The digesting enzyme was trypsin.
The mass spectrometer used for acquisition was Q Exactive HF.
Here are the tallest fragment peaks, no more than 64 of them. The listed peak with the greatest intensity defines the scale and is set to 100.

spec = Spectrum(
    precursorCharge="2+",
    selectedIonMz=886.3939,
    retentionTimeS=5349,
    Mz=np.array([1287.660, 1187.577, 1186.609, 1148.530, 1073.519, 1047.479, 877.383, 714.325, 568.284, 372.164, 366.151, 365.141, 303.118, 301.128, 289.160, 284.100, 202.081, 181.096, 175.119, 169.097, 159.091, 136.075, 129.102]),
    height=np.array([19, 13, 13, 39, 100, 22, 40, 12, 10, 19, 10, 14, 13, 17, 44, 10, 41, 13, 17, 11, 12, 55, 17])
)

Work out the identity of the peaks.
[(175.119, "y1 +R"), (289.160, "y2 +N"), (714.325, "y5 +FYD"), (877.383, "y6 +Y"), (1047.479, "y8 +GL"), (1148.530, "y9 +T"), (202.081, "b2 +SN"), (365.141, "b3 +Y"), (136.075, "imm Y")]

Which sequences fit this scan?
#1 SNYC(+57.02)VTGLYFYDNR | 99%

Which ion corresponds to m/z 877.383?
m/z 877.383 is y6: the last 6 residues (YFYDNR), charge 1+.

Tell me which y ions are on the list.
y1, y2, y5, y6, y8 and y9.

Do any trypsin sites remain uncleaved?
No missed sites.

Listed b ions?
b2 and b3.